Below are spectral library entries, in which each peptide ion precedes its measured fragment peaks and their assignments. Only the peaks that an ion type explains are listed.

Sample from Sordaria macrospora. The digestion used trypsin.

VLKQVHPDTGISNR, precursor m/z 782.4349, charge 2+
110.072 [2] (immonium H)
175.119 [4] (y1+)
185.165 [5] (a2+)
213.159 [2] (b2+)
228.135 [1] (internal-QV)
237.134 [2] (internal-VH)
242.186 [3] (internal-LK)
289.162 [1] (y2+)
341.255 [5] (b3+)
356.229 [5] (internal-KQV)
365.193 [1] (internal-QVH)
376.195 [2] (y3+)
451.305 [6] (b4-H2O+)
452.289 [2] (b4-NH3+)
469.314 [19] (b4+)
493.290 [5] (internal-KQVH)
498.751 [3] (y9++)
540.386 [2] (a5+)
551.360 [5] (b5-NH3+)
568.385 [12] (b5+)
603.305 [2] (y11-H2O++)
603.803 [4] (y11-NH3++)
612.308 [2] (y11++)
647.346 [33] (y6+)
676.357 [20] (y12++)
677.444 [13] (a6+)
687.432 [2] (b6-H2O+)
705.439 [35] (b6+)
732.898 [4] (y13++)
762.377 [8] (y7+)
773.926 [1] (parent-NH3++)
859.427 [100] (y8+)
917.523 [5] (b8+)
978.482 [2] (y9-H2O+)
979.465 [2] (y9-NH3+)
996.483 [69] (y9+)
1095.552 [29] (y10+)
1188.683 [2] (b11+)
1206.584 [3] (y11-NH3+)
1223.622 [17] (y11+)
1351.702 [3] (y12+)
Confidence in the match: almost certain, 99%

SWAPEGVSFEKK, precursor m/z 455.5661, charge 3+
102.054 [6] (immonium E)
120.081 [2] (immonium F)
129.102 [36] (y1-H2O+)
130.086 [8] (y1-NH3+)
141.102 [23] (internal-AP-CO)
147.113 [20] (y1+)
169.097 [21] (internal-AP)
199.108 [24] (internal-PE-CO)
227.102 [27] (internal-PE)
235.108 [4] (internal-SF)
246.123 [100] (a2+)
257.197 [5] (y2-H2O+)
274.118 [62] (b2+)
275.207 [26] (y2+)
277.117 [2] (internal-FE)
284.124 [23] (internal-PEG)
298.140 [7] (internal-APE)
319.679 [6] (y5++)
345.155 [5] (b3+)
364.151 [3] (internal-SFE)
383.193 [8] (internal-PEGV)
386.237 [6] (y3-H2O+)
404.249 [8] (y3+)
453.238 [2] (y8-H2O++)
501.764 [3] (y9-H2O++)
510.771 [89] (y9++)
537.283 [5] (y10-H2O++)
546.288 [28] (y10++)
551.317 [12] (y4+)
610.260 [3] (b6-H2O+)
628.268 [3] (b6+)
638.348 [51] (y5+)
737.417 [7] (y6+)
776.428 [4] (y7-H2O+)
794.440 [72] (y7+)
905.474 [14] (y8-H2O+)
923.480 [59] (y8+)
1020.528 [10] (y9+)
Confidence in the match: almost certain, 99%